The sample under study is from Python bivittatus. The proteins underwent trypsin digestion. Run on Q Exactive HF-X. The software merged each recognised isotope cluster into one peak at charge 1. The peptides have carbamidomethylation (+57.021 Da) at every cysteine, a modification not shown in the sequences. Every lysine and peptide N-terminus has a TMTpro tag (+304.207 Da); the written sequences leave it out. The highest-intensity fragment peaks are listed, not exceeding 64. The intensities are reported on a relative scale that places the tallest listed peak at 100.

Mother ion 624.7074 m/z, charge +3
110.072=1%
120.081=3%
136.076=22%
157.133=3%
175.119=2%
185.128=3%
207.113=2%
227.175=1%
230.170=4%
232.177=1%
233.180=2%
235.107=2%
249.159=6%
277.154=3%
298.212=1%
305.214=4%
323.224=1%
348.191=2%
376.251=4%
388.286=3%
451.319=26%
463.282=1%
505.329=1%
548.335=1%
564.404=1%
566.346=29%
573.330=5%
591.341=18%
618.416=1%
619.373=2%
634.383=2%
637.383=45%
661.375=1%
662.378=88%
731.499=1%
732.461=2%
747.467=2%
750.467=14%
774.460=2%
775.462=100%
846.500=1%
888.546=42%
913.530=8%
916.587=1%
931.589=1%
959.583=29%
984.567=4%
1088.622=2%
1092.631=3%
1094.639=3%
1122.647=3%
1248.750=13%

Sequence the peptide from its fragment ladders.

Precursor: m/z 624.7074; charge: 3+; neutral mass: 1871.100 Da.

Take water plus a proton (19.018) as the start and read the y series from the C-terminus:
y1 451.319: +432.301 = K(+304.21)
y2 566.346: +115.027 = D
y3 637.383: +71.037 = A
y4 750.467: +113.084 = L/I
y5 913.530: +163.063 = Y
y6 984.567: +71.037 = A
Subtracting the last y ion from MH+: 887.54 = an unresolved gap

b series, N-terminal residue first, counted from a proton (1.007):
b1 376.251: +375.244 = A with the terminal +304.21
b2 463.282: +87.031 = S
b3 591.341: +128.059 = Q
b4 662.378: +71.037 = A
b5 775.462: +113.084 = L/I
b6 888.546: +113.084 = L/I
b7 959.583: +71.037 = A
b8 1122.647: +163.064 = Y

Matched peptide: ASQALLAYIADK. Calculated mass: 1871.101 Da. These steps cannot tell L from I.

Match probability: 99%
Annotated peaks: 451.319 = y1; 566.346 = y2; 637.383 = y3; 750.467 = y4; 913.530 = y5; 984.567 = y6; 376.251 = b1; 463.282 = b2; 591.341 = b3; 662.378 = b4; 775.462 = b5; 888.546 = b6; 959.583 = b7; 1122.647 = b8; 548.335 = y2-H2O; 619.373 = y3-H2O; 732.461 = y4-H2O; 573.330 = b3-H2O; 634.383 = a4; 747.467 = a5; 931.589 = a7; 157.133 = internal AL-CO; 185.128 = internal AL; 207.113 = internal AY-CO; 227.175 = internal LL; 235.107 = internal AY; 249.159 = internal YI-CO; 277.154 = internal YI; 298.212 = internal ALL; 348.191 = internal LAY; 136.076 = imm. Y; 305.214 = tag ion